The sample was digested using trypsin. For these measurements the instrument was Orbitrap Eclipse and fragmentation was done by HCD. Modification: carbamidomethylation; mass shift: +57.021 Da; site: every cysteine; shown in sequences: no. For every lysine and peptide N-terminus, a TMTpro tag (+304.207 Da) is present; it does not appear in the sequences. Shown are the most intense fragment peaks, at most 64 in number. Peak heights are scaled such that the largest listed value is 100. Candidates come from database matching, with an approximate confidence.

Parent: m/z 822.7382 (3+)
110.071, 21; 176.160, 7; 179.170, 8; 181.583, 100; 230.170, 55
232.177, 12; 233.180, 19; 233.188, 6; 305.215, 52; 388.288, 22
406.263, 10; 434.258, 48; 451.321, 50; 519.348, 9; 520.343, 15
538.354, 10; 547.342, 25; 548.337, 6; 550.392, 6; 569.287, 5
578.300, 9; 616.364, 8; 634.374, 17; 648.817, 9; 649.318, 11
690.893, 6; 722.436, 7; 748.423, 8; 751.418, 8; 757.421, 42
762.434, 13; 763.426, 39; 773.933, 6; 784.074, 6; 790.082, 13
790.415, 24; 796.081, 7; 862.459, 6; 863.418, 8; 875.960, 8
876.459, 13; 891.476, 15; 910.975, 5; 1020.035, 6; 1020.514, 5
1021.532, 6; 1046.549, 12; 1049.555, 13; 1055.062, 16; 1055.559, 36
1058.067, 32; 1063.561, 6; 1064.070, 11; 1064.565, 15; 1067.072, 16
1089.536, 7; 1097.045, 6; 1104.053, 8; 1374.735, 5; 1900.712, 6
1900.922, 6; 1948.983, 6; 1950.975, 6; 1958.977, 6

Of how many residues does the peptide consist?
Residues: 12.

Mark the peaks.
m/z 305.215: cleaved tag
m/z 451.321: y1
m/z 434.258: b1
m/z 547.342: b2
m/z 790.415: parent-H3PO4³⁺+i
m/z 634.374: b3
m/z 891.476: b5
m/z 520.343: y2-H3PO4
m/z 790.082: parent-H3PO4³⁺
m/z 762.434: b4
m/z 876.459: b10-H3PO4²⁺+i
m/z 406.263: a1
m/z 519.348: a2
m/z 875.960: b10-H3PO4²⁺
m/z 616.364: b3-H2O
m/z 1089.536: b7-H3PO4
m/z 1020.514: b6

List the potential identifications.
EISQEES(ph)NKDS(ph)K
Posterior probability: 0.99
Other contenders: none

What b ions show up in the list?
b1, b2, b3, b4, b5 and b6.

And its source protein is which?
Uncharacterized protein (PF3D7_1419600, Q8ILQ4), residues 6 to 17.